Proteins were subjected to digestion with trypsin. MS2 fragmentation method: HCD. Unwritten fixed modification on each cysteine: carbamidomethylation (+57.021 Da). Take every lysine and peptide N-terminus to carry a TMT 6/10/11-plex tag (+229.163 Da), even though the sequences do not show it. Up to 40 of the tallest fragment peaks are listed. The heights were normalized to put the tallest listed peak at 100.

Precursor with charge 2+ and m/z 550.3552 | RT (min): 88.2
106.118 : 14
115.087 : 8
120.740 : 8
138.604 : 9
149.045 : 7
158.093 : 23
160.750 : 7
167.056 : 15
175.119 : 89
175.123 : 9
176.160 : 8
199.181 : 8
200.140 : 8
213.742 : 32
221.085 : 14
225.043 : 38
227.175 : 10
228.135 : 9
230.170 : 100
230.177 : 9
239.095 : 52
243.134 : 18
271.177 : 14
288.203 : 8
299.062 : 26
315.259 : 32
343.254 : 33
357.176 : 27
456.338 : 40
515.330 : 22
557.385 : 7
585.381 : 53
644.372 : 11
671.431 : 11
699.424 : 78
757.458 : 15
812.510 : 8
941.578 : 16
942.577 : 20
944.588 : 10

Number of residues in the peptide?
7 amino acid residues.

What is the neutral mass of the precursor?
By the relation M = (m/z − 1.00728) × 2, M is 1098.696 Da.

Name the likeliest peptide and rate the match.
ILENLLR (confidence 0.99)

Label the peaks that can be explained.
{"y1-NH3": 158.093, "y1": 175.119, "internal LL-CO": 199.181, "internal NL-CO": 200.140, "internal LL": 227.175, "internal NL": 228.135, "tag ion": 230.170, "internal LE": 243.134, "y2-NH3": 271.177, "y2": 288.203, "a1": 315.259, "b1": 343.254, "internal LEN": 357.176, "b2": 456.338, "y4": 515.330, "a3": 557.385, "b3": 585.381, "y5": 644.372, "a4": 671.431, "b4": 699.424, "y6": 757.458, "b5": 812.510}

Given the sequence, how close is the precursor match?
Calculated m/z 550.3555 implies an error of -0.5 ppm.

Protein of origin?
Longitudinals lacking protein, isoform G (lola, P42283), residues 680 to 686 (shared; other genes: 1).

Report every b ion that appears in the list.
b1, b2, b3, b4 and b5.

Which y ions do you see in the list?
y1, y2, y4, y5 and y6.